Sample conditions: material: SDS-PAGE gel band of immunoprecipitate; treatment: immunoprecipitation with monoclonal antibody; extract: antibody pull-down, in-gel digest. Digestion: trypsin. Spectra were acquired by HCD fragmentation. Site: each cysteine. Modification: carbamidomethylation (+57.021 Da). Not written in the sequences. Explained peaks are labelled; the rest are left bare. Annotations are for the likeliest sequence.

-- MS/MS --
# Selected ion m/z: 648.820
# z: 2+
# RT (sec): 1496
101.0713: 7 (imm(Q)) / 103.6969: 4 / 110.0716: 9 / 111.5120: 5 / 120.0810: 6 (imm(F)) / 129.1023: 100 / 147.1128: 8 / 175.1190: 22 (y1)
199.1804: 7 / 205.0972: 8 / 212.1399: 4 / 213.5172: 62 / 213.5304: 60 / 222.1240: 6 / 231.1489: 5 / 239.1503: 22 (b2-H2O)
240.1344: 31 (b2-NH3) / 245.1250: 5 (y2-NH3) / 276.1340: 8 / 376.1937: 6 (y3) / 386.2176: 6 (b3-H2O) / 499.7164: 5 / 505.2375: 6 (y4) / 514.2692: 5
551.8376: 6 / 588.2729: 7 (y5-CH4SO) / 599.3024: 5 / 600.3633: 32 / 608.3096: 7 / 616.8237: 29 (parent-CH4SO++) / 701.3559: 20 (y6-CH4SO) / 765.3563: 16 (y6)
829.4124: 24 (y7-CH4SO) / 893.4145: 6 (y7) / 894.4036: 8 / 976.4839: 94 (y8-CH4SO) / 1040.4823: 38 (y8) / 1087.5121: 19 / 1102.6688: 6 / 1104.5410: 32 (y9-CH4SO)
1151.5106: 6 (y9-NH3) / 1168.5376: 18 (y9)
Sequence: KQFQLM[Oxidation]ENSR (secure, 99%)
Modified residues: oxidation on M6; Organism: Homo sapiens; Precursor neutral mass: 1295.625 Da; Residues whose order the peaks leave open: L5-M6, N8-S9